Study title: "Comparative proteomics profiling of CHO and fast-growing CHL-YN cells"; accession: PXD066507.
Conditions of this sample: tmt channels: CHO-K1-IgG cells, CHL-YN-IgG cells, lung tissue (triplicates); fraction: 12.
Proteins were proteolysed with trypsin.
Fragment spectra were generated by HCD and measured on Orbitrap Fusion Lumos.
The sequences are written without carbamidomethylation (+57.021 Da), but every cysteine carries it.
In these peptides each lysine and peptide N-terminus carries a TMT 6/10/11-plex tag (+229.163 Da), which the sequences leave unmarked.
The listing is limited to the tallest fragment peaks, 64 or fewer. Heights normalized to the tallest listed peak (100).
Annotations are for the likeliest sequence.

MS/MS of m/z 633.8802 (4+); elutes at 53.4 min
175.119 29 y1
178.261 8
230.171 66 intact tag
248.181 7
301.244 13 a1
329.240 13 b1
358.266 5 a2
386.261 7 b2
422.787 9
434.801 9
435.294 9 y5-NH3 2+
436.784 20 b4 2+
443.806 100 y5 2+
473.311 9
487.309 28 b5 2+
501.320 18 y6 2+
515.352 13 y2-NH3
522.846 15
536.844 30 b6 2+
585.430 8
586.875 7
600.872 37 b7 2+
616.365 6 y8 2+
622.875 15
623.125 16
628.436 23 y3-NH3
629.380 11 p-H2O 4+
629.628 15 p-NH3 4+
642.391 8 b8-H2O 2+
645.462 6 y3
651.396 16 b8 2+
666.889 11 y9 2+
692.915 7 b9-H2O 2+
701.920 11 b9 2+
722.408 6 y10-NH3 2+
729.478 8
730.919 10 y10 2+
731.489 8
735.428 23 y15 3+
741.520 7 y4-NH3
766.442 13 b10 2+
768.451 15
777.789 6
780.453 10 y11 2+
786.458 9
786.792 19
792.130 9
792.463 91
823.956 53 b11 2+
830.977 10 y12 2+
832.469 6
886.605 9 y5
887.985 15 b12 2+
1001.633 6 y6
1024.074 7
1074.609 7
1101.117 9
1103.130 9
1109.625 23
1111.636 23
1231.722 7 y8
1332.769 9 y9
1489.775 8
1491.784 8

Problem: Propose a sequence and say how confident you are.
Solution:
* VGKETVQTTEDQILKR | 99%

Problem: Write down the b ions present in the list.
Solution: b1, b2, b4, b5, b6, b7, b8, b9, b10, b11 and b12.